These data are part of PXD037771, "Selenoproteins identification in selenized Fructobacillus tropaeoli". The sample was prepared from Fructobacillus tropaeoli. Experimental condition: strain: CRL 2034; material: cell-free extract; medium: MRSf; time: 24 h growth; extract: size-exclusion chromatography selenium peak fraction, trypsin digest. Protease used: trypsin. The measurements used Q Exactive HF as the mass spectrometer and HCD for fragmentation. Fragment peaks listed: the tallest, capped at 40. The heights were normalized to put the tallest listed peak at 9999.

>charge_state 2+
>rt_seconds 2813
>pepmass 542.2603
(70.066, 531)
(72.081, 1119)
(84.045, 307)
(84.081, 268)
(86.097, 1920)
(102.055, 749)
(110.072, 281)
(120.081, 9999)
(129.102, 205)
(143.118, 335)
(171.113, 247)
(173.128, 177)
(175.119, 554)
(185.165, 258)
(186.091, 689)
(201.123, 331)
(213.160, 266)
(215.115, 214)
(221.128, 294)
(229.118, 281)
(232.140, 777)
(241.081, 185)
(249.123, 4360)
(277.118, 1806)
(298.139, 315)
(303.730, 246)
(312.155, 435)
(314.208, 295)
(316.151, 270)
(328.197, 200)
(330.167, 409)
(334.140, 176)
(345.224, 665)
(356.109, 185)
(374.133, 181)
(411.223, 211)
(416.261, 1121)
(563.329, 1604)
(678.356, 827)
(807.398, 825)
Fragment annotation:
m/z 120.081: immonium F
m/z 249.123: a2
m/z 86.097: immonium L/I
m/z 277.118: b2
m/z 563.329: y5
m/z 416.261: y4
m/z 678.356: y6
m/z 807.398: y7
m/z 232.140: y2
m/z 102.055: immonium E
m/z 345.224: y3
m/z 175.119: y1
m/z 143.118: LG-CO internal
m/z 84.045: immonium E-H2O
m/z 171.113: LG internal
m/z 215.115: y2-NH3
m/z 328.197: y3-NH3
m/z 334.140: DFA internal
Candidate: FEEDFALGR
How sure: near certain
Runners-up: nothing close
Error: +2.6 ppm
Explained intensity: 78%
Cleavages seen: 7 of 8
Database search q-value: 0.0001
Precursor neutral mass: 1082.506 Da
Residues whose order the peaks leave open: F1-E2